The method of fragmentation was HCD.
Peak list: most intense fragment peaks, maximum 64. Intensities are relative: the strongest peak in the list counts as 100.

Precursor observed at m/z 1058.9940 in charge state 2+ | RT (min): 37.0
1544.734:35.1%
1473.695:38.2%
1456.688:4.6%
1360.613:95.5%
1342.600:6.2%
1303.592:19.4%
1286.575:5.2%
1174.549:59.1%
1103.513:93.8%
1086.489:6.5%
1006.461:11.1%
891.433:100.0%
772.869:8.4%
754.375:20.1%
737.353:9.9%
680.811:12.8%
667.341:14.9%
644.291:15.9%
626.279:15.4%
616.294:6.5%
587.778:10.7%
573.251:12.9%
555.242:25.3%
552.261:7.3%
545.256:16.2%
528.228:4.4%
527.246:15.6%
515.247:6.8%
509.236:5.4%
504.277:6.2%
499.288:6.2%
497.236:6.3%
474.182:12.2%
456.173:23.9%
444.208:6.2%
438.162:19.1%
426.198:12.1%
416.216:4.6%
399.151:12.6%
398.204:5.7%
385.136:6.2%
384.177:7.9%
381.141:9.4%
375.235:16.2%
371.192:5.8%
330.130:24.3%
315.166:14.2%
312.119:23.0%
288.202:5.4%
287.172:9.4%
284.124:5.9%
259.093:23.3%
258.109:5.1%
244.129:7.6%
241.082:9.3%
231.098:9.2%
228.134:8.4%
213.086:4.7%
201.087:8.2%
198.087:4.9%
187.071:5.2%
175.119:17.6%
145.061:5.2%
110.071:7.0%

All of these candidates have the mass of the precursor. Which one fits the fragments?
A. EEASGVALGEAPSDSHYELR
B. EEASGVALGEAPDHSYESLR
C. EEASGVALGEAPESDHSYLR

EEASGVALGEAPDHSYESLR, choice B.

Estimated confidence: near certain, 99%
Explained peaks: 110.071 = imm(H), 145.061 = int. SG, 175.119 = y1, 187.071 = int. GE, 201.087 = int. EA, 213.086 = int. PD, 228.134 = int. GVA, 231.098 = a2, 241.082 = b2-18, 244.129 = int. SGV, 258.109 = int. GEA, 259.093 = b2, 284.124 = int. APD, 288.202 = y2, 312.119 = b3-18, 315.166 = int. ASGV, 330.130 = b3, 371.192 = int. ALGE, 375.235 = y3, 399.151 = b4-18, 456.173 = b5-18, 474.182 = b5, 504.277 = y4, 545.256 = a6, 555.242 = b6-18, 573.251 = b6, 587.778 = y10^2, 616.294 = a7, 626.279 = b7-18, 644.291 = b7, 667.341 = y5, 680.811 = y12^2, 737.353 = y13^2, 754.375 = y6, 772.869 = y14^2, 891.433 = y7, 1006.461 = y8, 1086.489 = y9-17, 1103.513 = y9, 1174.549 = y10, 1286.575 = y11-17, 1303.592 = y11, 1342.600 = y12-18, 1360.613 = y12, 1473.695 = y13, 1544.734 = y14